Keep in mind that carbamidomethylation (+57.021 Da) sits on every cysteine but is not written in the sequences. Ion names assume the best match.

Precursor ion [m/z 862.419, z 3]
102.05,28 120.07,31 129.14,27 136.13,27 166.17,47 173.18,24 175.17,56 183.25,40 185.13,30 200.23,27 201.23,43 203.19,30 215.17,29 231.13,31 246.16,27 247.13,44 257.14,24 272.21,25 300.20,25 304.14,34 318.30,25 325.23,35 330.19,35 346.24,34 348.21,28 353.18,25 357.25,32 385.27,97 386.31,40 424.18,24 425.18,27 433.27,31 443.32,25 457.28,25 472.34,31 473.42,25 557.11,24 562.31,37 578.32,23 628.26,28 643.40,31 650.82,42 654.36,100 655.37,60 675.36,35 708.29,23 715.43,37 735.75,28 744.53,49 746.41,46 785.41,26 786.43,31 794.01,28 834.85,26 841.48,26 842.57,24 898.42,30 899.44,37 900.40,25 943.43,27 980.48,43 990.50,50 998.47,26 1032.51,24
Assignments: -
Possible sequences: no peptide assigned
Neutral mass: 2584.235 Da

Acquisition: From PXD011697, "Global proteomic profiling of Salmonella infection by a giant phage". The origin of the sample is Salmonella phage SPN3US. Experimental condition: material: cells; medium: M9CA medium with glucose. Proteolysis: trypsin. The mass spectrometer was Orbitrap Fusion Lumos. Fragments were measured at unit resolution, so match them within 0.5 m/z.